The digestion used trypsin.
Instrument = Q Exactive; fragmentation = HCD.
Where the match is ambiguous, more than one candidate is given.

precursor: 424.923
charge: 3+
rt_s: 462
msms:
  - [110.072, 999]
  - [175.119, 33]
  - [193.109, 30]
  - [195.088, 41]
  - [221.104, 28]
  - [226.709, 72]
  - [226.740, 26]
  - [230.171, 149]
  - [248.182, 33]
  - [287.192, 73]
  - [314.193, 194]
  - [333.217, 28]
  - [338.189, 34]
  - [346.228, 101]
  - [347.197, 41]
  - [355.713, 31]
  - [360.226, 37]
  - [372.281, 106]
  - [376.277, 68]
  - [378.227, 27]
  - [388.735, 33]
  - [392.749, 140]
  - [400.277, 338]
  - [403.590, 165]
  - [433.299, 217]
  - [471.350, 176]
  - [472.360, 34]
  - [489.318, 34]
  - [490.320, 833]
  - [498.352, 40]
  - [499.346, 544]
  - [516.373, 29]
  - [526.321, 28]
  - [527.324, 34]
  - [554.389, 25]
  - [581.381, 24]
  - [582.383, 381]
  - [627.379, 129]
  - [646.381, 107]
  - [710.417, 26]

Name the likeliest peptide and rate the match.
[TMT6plex]-GLVM[Oxidation]HGGK[TMT6plex] (90%)

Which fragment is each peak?
110.072 is Imm-H, 195.088 is int(HG), 230.171 is intact tag, 287.192 is b1, 314.193 is y4²⁺, 372.281 is a2, 376.277 is y1, 400.277 is b2, 403.590 is p-CH4SO³⁺, 433.299 is y2, 471.350 is a3, 472.360 is a3 iso1, 490.320 is y3, 499.346 is b3, 582.383 is b4-CH4SO, 627.379 is y4, 646.381 is b4, 710.417 is y5-CH4SO

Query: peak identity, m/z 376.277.
The ion observed at m/z 376.277 is y1. It represents the last residue (K), charge 1+.